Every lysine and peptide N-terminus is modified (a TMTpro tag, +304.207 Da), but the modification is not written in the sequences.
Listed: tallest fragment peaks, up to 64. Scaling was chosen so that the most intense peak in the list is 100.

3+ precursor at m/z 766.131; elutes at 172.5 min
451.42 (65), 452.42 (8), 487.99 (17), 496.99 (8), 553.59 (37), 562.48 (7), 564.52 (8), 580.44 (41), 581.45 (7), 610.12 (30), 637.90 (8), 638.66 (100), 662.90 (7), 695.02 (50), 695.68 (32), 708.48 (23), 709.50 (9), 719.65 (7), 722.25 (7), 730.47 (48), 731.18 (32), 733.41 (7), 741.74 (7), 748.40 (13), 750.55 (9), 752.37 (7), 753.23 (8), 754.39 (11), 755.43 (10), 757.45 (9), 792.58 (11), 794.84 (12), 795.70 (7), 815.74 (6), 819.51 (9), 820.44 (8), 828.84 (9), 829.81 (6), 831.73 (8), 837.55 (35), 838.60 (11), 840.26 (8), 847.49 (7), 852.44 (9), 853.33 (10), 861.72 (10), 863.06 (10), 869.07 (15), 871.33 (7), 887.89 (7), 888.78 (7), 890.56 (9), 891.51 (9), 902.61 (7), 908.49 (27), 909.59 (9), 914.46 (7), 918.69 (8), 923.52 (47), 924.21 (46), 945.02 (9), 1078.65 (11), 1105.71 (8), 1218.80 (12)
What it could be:
1) LGFAVSLLLGLAEQEK [near certain, 99%]
Share of listed intensity explained: 59% | Bond coverage: 9 of 15 | Protein match: TELO2-interacting protein 1 homolog (TTI1, O43156)
Marked peaks: 451.42 is y(1); 452.42 is y(1)+i; 553.59 is b(8)(2+); 562.48 is y(2)-18; 580.44 is y(2); 581.45 is y(2)+i; 610.12 is b(9)(2+); 638.66 is b(10)(2+); 695.02 is b(11)(2+); 708.48 is y(3); 730.47 is b(12)(2+); 753.23 is y(11)(2+); 792.58 is b(5); 819.51 is y(4)-18; 837.55 is y(4); 838.60 is y(4)+i; 890.56 is y(5)-18; 902.61 is y(14)-18(2+); 908.49 is y(5); 909.59 is y(5)+i; 923.52 is b(15)(2+); 1078.65 is y(7); 1105.71 is b(8); 1218.80 is b(9)

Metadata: The analysed material came from Homo sapiens. Sample details: strain: HEK293T; material: cultured cells; extract: AHA-labelled newly synthesized proteins, streptavidin enrichment. Proteins were subjected to digestion with trypsin. Spectra from Orbitrap Fusion Lumos, fragmentation method CID. MS2 resolution: low (0.5 m/z tolerance).